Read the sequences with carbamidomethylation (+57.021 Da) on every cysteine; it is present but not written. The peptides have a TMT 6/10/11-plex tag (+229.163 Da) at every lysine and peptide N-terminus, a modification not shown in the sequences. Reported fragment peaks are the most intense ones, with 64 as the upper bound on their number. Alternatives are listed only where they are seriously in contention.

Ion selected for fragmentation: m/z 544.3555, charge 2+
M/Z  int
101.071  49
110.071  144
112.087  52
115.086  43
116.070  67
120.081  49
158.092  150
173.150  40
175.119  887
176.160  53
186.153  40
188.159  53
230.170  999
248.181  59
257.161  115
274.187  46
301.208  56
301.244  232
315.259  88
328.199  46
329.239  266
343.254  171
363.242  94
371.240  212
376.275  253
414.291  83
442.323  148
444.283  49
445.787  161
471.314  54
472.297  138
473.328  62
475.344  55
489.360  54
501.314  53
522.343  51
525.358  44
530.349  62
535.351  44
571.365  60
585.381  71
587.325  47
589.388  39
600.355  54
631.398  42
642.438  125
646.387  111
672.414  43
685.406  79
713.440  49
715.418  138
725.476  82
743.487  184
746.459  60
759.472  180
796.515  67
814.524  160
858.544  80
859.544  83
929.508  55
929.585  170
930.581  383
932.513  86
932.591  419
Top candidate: VLTVTAVR (almost certain, 99%)
Mods: only the fixed ones; Chemical formula: C46[13C]4H91N12[15N]O13; Precursor mass error: +0.1 ppm; Explained intensity: 48%; Source protein: Trifunctional purine biosynthetic protein adenosine-3 (Gart, A6JLG8); Residues: 386-393; Organism: Rattus norvegicus; Precursor neutral mass: 1086.696 Da
Annotated peaks: 112.087 -> imm. R-NH3, 158.092 -> y1-NH3, 175.119 -> y1, 230.170 -> cleaved tag, 257.161 -> y2-NH3, 274.187 -> y2, 301.244 -> a1, 328.199 -> y3-NH3, 329.239 -> b1, 442.323 -> b2, 525.358 -> b3-H2O, 535.351 -> precursor-H2O 2+, 642.438 -> b4, 646.387 -> y6, 725.476 -> b5-H2O, 743.487 -> b5, 759.472 -> y7, 796.515 -> b6-H2O, 814.524 -> b6

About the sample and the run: Source species: Rattus norvegicus. Sample details: strain: INS-1E; material: cell lysate; medium: Krebs-Ringer bicarbonate HEPES buffer; multiplexed conditions: high glucose 16.7 mM and low glucose 2.5 mM at 5, 30 and 60 min. The digest was prepared with trypsin. Recorded on LTQ Orbitrap Elite.